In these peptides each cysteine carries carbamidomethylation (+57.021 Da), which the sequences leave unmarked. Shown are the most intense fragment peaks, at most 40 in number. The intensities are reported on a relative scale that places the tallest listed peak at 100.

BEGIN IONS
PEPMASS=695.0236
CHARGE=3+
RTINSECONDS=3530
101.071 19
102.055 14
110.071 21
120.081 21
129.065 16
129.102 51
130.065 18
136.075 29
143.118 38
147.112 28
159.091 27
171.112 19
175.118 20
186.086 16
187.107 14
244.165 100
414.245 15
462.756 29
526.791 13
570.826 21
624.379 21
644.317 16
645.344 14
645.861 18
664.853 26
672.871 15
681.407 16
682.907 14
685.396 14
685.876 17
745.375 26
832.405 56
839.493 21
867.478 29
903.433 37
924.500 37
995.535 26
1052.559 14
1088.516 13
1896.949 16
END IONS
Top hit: AVSRPLGWGAGQASTGDEVPK
Reliability: firm, 99%
Next best: -
Precursor error: -0.2 ppm
Intensity explained: 69%
Cleavages seen: 14 of 20
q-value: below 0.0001
Protein match: RRM domain-containing protein (AXG93_424s1030, A0A176WBG2)
Residues: 829-849
Observed mass: 2082.049 Da
Assignments:
147.112: y1
244.165: y2
644.317: y6
745.375: y7
832.405: y8
903.433: y9
1088.516: y11
171.112: b2
414.245: b4
624.379: b6
681.407: b7
867.478: b8
924.500: b9
462.756: b9²⁺
995.535: b10
1052.559: b11
129.102: y1-H2O
143.118: a2
129.065: internal-GA
186.086: internal-GQ
187.107: internal-VS
101.071: imm(Q)
102.055: imm(E)
159.091: imm(W)

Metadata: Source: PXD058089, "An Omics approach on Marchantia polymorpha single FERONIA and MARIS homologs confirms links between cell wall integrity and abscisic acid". This sample is of Marchantia polymorpha origin. Digestion protease: trypsin. The instrument in this experiment was Q Exactive Plus; ions were fragmented by HCD.